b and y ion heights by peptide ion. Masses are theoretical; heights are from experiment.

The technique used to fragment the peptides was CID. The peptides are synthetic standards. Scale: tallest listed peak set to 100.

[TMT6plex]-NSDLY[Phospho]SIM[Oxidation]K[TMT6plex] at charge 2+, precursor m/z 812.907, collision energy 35
1281.600 (10) = y8; 1249.537 (15) = b8; 1194.568 (10) = y7; 1102.502 (10) = b7; 1079.541 (62) = y6
989.418 (3) = b6; 966.457 (15) = y5; 902.386 (16) = b5; 723.427 (29) = y4; 659.356 (25) = b4
641.304 (2) = y8(2+); 636.395 (9) = y3; 546.272 (100) = b3; 540.274 (4) = y6(2+); 523.311 (14) = y2
483.732 (2) = y5(2+); 431.245 (15) = b2; 376.276 (50) = y1; 362.217 (1) = y4(2+); 344.213 (17) = b1

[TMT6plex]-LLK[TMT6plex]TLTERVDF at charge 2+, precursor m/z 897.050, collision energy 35
1450.847 (10) = y10; 1337.763 (2) = y9; 1257.818 (3) = b7; 1027.728 (1) = b5; 980.505 (2) = y8
914.644 (1) = b4; 879.457 (9) = y7; 814.511 (100) = b10(2+); 813.596 (4) = b3; 766.373 (5) = y6
756.997 (6) = b9(2+); 725.927 (3) = y10(2+); 707.463 (9) = b8(2+); 669.385 (1) = y9(2+); 665.325 (1) = y5
629.413 (2) = b7(2+); 564.891 (2) = b6(2+); 536.283 (3) = y4; 514.368 (1) = b5(2+); 456.338 (1) = b2
440.232 (1) = y7(2+); 343.254 (5) = b1

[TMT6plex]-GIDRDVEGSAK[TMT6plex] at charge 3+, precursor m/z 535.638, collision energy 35
1014.542 (4) = b7; 934.504 (9) = y7; 819.477 (28) = y6; 786.431 (4) = b5; 720.409 (24) = y5
671.404 (4) = b4; 659.862 (9) = y10(2+); 615.320 (9) = b10(2+); 603.320 (6) = y9(2+); 591.366 (91) = y4
579.801 (9) = b9(2+); 545.806 (87) = y8(2+); 515.303 (96) = b3; 507.775 (81) = b7(2+); 447.313 (24) = y2
443.253 (11) = b6(2+); 400.276 (9) = b2; 393.719 (100) = b5(2+); 376.276 (41) = y1; 360.708 (4) = y5(2+)
336.206 (20) = b4(2+); 287.192 (6) = b1; 188.642 (2) = y1(2+)

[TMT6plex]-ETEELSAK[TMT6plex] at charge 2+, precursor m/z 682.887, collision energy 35
1006.562 (79) = y7; 989.499 (22) = b7; 918.462 (39) = b6; 905.514 (32) = y6; 831.430 (61) = b5
776.472 (60) = y5; 718.346 (100) = b4; 647.429 (85) = y4; 589.303 (65) = b3; 534.345 (84) = y3
503.785 (2) = y7(2+); 460.260 (22) = b2; 447.313 (39) = y2; 376.276 (50) = y1; 359.213 (53) = b1
324.218 (2) = y4(2+)

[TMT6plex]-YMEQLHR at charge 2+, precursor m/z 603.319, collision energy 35
1031.518 (63) = b6; 894.459 (100) = b5; 813.404 (40) = y6; 781.375 (60) = b4; 682.363 (16) = y5
653.317 (60) = b3; 553.320 (64) = y4; 524.274 (33) = b2; 516.263 (19) = b6(2+); 425.262 (8) = y3
393.234 (23) = b1; 312.178 (9) = y2; 277.164 (3) = y4(2+); 175.119 (19) = y1

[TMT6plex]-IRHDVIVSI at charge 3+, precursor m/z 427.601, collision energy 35
575.351 (100) = b8(2+); 531.835 (59) = b7(2+); 482.301 (14) = b6(2+); 376.224 (2) = b4(2+); 318.202 (2) = y3
219.134 (14) = y2; 132.102 (3) = y1